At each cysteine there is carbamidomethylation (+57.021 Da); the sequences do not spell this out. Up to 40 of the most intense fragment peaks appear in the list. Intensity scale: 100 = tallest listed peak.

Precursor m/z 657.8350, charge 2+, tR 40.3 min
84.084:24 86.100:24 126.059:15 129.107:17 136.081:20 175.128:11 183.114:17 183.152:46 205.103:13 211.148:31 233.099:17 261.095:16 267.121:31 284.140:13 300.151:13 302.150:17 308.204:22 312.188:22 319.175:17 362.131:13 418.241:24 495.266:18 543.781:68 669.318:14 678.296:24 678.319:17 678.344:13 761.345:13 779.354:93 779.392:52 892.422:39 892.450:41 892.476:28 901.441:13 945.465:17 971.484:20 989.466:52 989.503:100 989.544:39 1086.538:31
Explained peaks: 319.18 is y3 +SGR, 418.24 is y4 +V, 678.32 is y6 +ME, 779.35 is y7 +T, 892.45 is y8 +I, 989.50 is y9 +P, 495.27 is y9^2+, 1086.54 is y10 +P, 543.78 is y10^2+, 302.15 is y3-NH3, 761.35 is y7-H2O, 971.48 is y9-H2O, 205.10 is internal-TM-CO, 233.10 is internal-TM, 312.19 is internal-PIT, 362.13 is internal-TME, 669.32 is internal-PPITME
Assignment: LDPPITMEVSGR (weak); else LDPPLTMEVSGR (weak)
I/L variants: identical fragment masses.
Precursor neutral mass: 1313.655 Da

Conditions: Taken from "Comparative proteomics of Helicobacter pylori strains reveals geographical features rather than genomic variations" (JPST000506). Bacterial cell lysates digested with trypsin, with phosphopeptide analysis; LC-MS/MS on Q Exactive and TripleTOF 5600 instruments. Sample conditions: organism: Helicobacter pylori. The proteins underwent trypsin digestion.